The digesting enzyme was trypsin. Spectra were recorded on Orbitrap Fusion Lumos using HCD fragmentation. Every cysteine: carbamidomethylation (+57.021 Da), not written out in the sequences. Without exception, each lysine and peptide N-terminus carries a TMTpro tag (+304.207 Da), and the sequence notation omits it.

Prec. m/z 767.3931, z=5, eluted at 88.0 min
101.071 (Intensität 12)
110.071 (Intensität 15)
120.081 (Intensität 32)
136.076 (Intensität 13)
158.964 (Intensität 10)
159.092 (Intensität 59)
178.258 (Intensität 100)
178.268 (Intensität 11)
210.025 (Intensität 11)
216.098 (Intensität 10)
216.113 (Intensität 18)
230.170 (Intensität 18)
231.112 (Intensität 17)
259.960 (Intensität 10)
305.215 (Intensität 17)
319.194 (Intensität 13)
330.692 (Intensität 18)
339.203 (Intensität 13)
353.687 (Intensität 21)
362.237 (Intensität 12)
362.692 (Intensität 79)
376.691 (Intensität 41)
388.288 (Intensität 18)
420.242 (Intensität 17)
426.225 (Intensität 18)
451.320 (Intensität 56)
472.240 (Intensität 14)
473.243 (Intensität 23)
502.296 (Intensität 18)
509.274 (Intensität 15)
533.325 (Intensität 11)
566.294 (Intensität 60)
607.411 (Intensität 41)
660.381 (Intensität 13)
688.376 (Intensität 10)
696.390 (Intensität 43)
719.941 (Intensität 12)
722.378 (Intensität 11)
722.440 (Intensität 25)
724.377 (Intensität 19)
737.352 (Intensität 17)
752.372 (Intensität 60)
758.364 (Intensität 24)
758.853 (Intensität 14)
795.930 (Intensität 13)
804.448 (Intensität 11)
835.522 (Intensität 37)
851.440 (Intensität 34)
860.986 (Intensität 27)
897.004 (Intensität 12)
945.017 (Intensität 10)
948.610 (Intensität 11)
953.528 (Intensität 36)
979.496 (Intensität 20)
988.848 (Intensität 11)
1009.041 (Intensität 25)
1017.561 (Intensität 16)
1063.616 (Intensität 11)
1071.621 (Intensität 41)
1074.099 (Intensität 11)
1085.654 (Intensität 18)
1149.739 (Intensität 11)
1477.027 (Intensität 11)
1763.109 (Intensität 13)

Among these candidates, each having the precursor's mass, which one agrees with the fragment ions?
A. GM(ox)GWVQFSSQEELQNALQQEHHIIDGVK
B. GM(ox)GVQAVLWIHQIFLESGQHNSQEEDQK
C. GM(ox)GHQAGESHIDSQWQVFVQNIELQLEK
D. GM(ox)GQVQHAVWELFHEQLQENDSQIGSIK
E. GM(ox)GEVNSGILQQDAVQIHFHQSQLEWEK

Answer: A (GM(ox)GWVQFSSQEELQNALQQEHHIIDGVK).

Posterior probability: 90%
Fragment matches: 451.320 (y1); 607.411 (y3); 722.440 (y4); 835.522 (y5); 948.610 (y6); 1085.654 (y7); 804.448 (y11++); 860.986 (y12++); 953.528 (y14++); 1017.561 (y15++); 1074.099 (y16++); 362.237 (b1); 509.274 (b2); 566.294 (b3); 752.372 (b4); 851.440 (b5); 979.496 (b6); 795.930 (y11-NH3++); 945.017 (y14-NH3++); 1009.041 (y15-NH3++); 502.296 (b3-CH4SO); 688.376 (b4-CH4SO); 724.377 (a4); 216.098 (internal SQ); 101.071 (immonium Q); 110.071 (immonium H); 120.081 (immonium F); 159.092 (immonium W); 305.215 (tag ion)